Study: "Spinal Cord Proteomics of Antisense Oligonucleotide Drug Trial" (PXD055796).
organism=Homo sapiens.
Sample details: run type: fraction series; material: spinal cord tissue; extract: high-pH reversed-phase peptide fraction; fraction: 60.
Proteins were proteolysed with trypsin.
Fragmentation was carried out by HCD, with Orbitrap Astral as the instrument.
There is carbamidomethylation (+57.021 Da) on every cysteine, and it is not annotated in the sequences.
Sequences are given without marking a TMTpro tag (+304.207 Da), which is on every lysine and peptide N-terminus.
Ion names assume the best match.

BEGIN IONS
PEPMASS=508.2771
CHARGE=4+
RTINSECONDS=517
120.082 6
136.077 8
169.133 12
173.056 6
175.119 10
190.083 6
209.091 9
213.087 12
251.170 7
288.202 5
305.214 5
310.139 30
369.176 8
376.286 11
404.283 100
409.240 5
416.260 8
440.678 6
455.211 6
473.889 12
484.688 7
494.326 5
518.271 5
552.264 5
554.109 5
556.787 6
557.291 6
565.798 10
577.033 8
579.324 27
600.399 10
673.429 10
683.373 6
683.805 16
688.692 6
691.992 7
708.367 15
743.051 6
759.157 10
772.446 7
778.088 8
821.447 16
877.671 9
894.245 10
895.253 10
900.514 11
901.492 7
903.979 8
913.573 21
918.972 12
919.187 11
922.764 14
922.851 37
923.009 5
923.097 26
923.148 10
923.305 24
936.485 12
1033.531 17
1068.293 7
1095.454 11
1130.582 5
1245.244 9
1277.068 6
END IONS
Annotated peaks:
175.119	y1
288.202	y2
416.260	y3
579.324	y4
708.367	y5
821.447	y6
936.485	y7
1033.531	y8
1130.582	y9
565.798	y9 2+
404.283	b1
600.399	b3
772.446	b5
900.514	b6
556.787	y9-H2O 2+
376.286	a1
310.139	int. PPD
369.176	int. PVGD
455.211	int. PDIE
552.264	int. PPDIE
136.077	imm(Y)
305.214	tag ion
557.291	y9-H2O 2+ iso1
ID: VPVGDQPPDIEYQIR (prob. 0.99)
PTMs: only the fixed ones; Formula: C85[13C]7H145N21[15N]2O28; Calculated monoisotopic mass: 2029.0805 Da; Error: -0.6 ppm; Share of listed intensity explained: 45%; Backbone bonds with an ion: 12 of 14; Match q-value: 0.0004; Precursor neutral mass: 2029.079 Da; Stretches of unproven order: P2-V3, G4-D5